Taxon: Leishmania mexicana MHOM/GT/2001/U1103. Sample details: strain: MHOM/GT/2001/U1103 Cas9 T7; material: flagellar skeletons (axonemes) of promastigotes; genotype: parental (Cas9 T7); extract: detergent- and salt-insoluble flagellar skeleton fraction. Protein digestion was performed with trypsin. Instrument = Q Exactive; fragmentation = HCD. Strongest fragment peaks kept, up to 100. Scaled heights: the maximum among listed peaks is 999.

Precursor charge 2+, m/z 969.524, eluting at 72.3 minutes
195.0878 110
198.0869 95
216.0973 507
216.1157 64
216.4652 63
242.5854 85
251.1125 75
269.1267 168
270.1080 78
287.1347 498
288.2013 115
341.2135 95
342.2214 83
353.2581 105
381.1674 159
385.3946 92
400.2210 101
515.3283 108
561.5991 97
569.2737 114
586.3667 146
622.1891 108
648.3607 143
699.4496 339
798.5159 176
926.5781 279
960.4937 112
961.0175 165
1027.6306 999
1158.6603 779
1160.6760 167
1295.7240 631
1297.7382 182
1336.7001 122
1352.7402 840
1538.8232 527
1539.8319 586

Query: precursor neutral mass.
1937.033 Da, where the mass equals 2 times (m/z − 1.00728).

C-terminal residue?
Arginine, written R.

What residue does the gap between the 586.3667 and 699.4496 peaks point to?
A residue mass of 113.0841, that of leucine or isoleucine (L/I), matches the observed gap of 113.0829.

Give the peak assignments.
  195.0878 internal GH
  198.0869 b2-H2O
  216.0973 b2
  269.1267 b3-H2O
  270.1080 b3-NH3
  287.1347 b3
  288.2013 y2
  381.1674 internal WGH
  400.2210 b4
  515.3283 y4
  569.2737 b5-NH3
  586.3667 y5
  648.3607 y11^2
  699.4496 y6
  798.5159 y7
  926.5781 y8
  961.0175 precursor-NH3^2
  1027.6306 y9
  1158.6603 y10
  1295.7240 y11
  1352.7402 y12
  1538.8232 y13
  1539.8319 y13 isotope

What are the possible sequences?
QSALWGHMTQVLAQVIR
Match probability: 99%

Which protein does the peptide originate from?
Flagellar radial spoke protein-like (LMXM_08_29_0660, E9AM12), residues 11 to 27.

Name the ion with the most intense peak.
mz=1027.6306; ion=y9; description=the last 9 residues (TQVLAQVIR), charge 1+

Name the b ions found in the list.
b2, b3 and b4.